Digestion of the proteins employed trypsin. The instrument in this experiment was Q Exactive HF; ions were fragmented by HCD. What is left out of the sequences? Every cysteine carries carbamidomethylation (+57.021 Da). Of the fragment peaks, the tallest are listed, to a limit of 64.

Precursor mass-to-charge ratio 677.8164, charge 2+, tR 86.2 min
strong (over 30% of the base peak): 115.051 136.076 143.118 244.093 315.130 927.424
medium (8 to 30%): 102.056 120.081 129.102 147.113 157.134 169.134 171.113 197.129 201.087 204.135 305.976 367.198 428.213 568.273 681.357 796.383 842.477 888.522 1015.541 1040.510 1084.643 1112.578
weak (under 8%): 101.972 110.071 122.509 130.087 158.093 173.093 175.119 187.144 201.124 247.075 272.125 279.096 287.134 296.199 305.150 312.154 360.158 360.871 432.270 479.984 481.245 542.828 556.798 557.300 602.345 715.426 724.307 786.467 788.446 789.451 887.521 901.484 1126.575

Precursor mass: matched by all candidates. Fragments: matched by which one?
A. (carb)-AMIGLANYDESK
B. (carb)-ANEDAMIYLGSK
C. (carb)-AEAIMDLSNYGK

Select C ((carb)-AEAIMDLSNYGK).

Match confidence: highly likely, 90%
Annotation:
102.056,imm(E)
115.051,b1
129.102,y1-H2O
130.087,y1-NH3
136.076,imm(Y)
147.113,y1
173.093,internal-EA-CO
201.087,internal-EA
201.124,internal-LS
204.135,y2
244.093,b2
247.075,internal-MD
287.134,a3
315.130,b3
360.158,internal-IMD
367.198,y3
428.213,b4
481.245,y4
568.273,y5
681.357,y6
796.383,y7
927.424,y8
1040.510,y9